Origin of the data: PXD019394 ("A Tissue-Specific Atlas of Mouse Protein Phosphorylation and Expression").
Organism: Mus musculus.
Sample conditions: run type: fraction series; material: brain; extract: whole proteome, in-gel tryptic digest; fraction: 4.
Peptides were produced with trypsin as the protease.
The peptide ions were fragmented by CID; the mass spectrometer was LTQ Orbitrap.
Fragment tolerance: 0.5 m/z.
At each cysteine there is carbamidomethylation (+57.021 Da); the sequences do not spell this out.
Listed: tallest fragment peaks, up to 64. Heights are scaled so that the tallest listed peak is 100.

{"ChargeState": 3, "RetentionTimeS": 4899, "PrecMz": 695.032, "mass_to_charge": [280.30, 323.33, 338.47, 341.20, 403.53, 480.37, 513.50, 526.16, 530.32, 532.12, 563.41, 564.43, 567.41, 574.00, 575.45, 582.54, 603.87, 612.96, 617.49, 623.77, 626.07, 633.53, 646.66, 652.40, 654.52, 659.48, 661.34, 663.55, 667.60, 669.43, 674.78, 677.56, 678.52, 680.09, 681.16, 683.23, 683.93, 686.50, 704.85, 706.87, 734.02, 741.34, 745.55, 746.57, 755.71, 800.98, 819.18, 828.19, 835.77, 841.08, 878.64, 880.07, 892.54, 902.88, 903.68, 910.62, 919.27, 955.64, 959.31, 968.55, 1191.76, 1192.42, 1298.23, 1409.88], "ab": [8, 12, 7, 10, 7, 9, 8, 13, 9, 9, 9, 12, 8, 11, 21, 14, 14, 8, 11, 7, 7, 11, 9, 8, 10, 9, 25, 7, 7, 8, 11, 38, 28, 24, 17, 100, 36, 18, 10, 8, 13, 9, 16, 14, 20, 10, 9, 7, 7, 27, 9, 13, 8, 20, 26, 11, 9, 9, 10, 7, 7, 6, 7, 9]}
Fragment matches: 575.45 = y5, 745.55 = y7 +GL, 892.54 = y8 +F, 526.16 = y10++ +GT, 582.54 = y11++ +L, 683.23 = y13++ +TT, 1191.76 = b11, 841.08 = b16++, 623.77 = y12-H2O++
Possible identities:
* LFSEIQTTLGTFGLN[Deamidated]GLDR (0.40)
Observed mass: 2082.074 Da